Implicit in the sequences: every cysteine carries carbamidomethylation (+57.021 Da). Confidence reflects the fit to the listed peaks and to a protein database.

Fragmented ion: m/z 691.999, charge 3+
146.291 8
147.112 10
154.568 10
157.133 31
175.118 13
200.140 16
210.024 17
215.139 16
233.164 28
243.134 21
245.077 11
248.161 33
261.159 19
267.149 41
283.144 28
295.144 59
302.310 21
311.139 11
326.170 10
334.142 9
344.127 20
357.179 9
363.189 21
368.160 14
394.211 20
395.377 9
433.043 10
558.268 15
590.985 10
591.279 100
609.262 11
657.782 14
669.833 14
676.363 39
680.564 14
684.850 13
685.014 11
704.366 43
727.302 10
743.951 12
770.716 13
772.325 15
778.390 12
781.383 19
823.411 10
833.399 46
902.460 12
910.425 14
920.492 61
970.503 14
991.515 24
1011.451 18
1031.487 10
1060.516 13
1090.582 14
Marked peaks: 147.11 = y1; 248.16 = y2; 283.14 = a2; 311.14 = b2; 344.13 = int PMD; 357.18 = int IEN; 363.19 = y3; 368.16 = b3; 591.28 = y5; 704.37 = y6; 772.33 = b7; 833.40 = y7; 1060.52 = y9
Likeliest peptide: YFGAFGEIENIELPMDTK
Estimated confidence: 99%
Formula: C95H140N20O30S | Theoretical neutral mass: 2072.9765 Da | Explained intensity: 32% | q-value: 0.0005 | Source protein: Heterogeneous nuclear ribonucleoprotein D-like (HNRNPDL, O14979) | Protein positions: 252-269 | Protein's organism: Homo sapiens | Observed mass: 2072.975 Da | Termini: one end was not made by the enzyme | Order not shown by the fragments: Y1-F2, A4-E7, I8-E9, N10-I11, P14-M15

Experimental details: Sampled organism(s): Homo sapiens. The digest was prepared with trypsin.